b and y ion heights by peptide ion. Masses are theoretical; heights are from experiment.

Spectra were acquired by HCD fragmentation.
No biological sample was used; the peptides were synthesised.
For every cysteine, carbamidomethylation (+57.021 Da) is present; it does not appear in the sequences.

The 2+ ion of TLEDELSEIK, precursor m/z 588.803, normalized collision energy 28
147.113 40 y1+
215.139 410 b2+
260.197 60 y2+
344.182 40 b3+
389.239 20 y3+
459.209 20 b4+
476.271 90 y4+
538.280 30 y9++
588.251 20 b5+
589.356 60 y5+
718.398 90 y6+
833.425 290 y7+
962.468 999 y8+
1075.552 30 y9+

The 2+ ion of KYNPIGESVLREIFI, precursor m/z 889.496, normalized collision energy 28
279.170 375 y2+
292.166 250 b2+
406.208 874 b3+
616.345 250 b5+
677.398 250 y5+
686.895 250 y12++
693.872 375 b12++
750.414 999 b13++
790.482 125 y6+
802.409 125 b7+
823.949 749 b14++
976.583 375 y8+
1105.625 250 y9+
1162.647 749 y10+
1372.783 874 y12+
1486.826 125 y13+

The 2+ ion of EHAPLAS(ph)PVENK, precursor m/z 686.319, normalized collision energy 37
147.113 80 y1+
261.156 150 y2+
267.109 999 b2+
338.146 659 b3+
390.198 80 y3+
489.267 30 y4+
548.283 20 b5+
586.320 270 y5+
1034.492 70 y9+

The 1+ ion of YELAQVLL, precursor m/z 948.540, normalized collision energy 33
245.186 70 y2+
293.113 999 b2+
344.254 20 y3+
406.197 849 b3+
472.313 40 y4+
477.234 420 b4+
605.293 350 b5+
704.361 300 b6+
817.445 40 b7+

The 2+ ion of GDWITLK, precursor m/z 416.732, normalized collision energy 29
147.113 430 y1+
173.056 360 b2+
260.197 270 y2+
330.708 100 y5++
359.135 130 b3+
361.245 859 y3+
474.329 999 y4+
660.408 919 y5+

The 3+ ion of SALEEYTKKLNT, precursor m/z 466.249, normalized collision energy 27
120.066 20 y1+
159.076 180 b2+
234.108 20 y2+
272.160 10 b3+
434.250 30 y7++
475.287 20 y4+
498.772 100 y8++
563.293 310 y9++
603.382 30 y5+
619.835 999 y10++
655.354 190 y11++
704.430 40 y6+
867.493 50 y7+
996.536 50 y8+
1125.579 10 y9+

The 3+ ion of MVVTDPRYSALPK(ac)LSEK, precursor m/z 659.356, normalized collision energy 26
147.113 20 y1+
231.116 190 b2+
330.185 40 b3+
372.219 20 y6++
546.259 30 b5+
715.904 999 y12++
743.430 80 y6+
773.417 20 y13++
823.941 170 y14++
873.475 759 y15++
923.009 140 y16++
1120.546 10 b10+

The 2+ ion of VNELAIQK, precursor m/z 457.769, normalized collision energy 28
147.113 150 y1+
214.119 509 b2+
275.171 300 y2+
343.161 210 b3+
388.255 260 y3+
408.235 50 y7++
456.245 20 b4+
459.293 789 y4+
527.282 30 b5+
572.377 529 y5+
640.366 10 b6+
701.419 999 y6+
815.462 949 y7+

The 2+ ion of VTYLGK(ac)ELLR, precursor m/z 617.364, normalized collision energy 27
175.119 60 y1+
201.123 180 b2+
288.203 70 y2+
364.187 140 b3+
379.232 10 y6++
401.287 40 y3+
435.774 70 y7++
477.271 50 b4+
517.306 340 y8++
530.330 90 y4+
567.830 80 y9++
700.435 90 y5+
704.398 10 b6+
757.457 999 y6+
870.541 430 y7+
946.524 20 b8+
1033.604 430 y8+
1134.652 80 y9+